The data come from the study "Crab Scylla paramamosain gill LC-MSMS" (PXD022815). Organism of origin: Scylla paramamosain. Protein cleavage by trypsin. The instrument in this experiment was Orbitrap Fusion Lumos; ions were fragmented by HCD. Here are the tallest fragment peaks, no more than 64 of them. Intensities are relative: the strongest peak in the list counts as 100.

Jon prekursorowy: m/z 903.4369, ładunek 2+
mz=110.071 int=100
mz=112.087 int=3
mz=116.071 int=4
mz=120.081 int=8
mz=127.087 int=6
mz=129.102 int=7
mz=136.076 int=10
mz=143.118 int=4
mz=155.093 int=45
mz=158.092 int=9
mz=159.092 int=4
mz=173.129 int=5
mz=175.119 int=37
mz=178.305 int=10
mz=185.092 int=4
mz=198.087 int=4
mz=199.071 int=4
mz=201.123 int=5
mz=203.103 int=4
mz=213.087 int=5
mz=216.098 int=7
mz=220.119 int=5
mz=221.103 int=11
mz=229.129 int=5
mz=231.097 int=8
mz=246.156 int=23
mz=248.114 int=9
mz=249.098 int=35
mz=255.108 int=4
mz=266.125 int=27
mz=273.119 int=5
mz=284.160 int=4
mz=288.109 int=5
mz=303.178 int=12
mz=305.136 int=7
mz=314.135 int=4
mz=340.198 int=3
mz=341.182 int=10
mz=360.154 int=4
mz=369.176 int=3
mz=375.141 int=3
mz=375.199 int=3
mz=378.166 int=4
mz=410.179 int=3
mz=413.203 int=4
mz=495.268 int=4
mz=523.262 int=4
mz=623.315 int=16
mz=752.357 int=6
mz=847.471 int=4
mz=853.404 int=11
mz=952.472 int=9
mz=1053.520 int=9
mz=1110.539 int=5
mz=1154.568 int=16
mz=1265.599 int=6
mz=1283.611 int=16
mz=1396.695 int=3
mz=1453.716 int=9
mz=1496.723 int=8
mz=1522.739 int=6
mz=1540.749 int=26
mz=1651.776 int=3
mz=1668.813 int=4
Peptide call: HQSGIETTVTEFTEAR - 99%
Modifications: none
Theoretical neutral mass: 1804.8592 Da
Matched intensity: 72%
Backbone bonds with an ion: 14 of 15
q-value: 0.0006
Protein: Laminin subunit gamma-1 (O3P69_006102, A0AAW0U5X4)
Position in protein: 1596-1611
Protein's organism: Scylla paramamosain
Specificity: one end was not made by the enzyme
Residues whose order the peaks leave open: F12-T13
Assignments: 110.071 -> imm. H | 112.087 -> imm. R-17 | 120.081 -> imm. F | 158.092 -> y1-17 | 173.129 -> TV-28 internal | 175.119 -> y1 | 185.092 -> TT-18 internal | 198.087 -> QS-18 internal | 201.123 -> TV internal | 203.103 -> TT internal | 213.087 -> ET-18 internal | 216.098 -> QS internal | 229.129 -> y2-17 | 231.097 -> ET internal | 246.156 -> y2 | 248.114 -> b2-18 | 249.098 -> b2-17 | 255.108 -> QSG-18 internal | 266.125 -> b2 | 273.119 -> QSG internal | 360.154 -> TEF-18 internal | 375.199 -> y3 | 378.166 -> TEF internal | 410.179 -> b4 | 495.268 -> a5 | 523.262 -> b5 | 623.315 -> y5 | 752.357 -> y6 | 853.404 -> y7 | 952.472 -> y8 | 1053.520 -> y9 | 1154.568 -> y10 | 1265.599 -> y11-18 | 1283.611 -> y11 | 1396.695 -> y12 | 1453.716 -> y13 | 1522.739 -> y14-18 | 1540.749 -> y14 | 1651.776 -> y15-17 | 1668.813 -> y15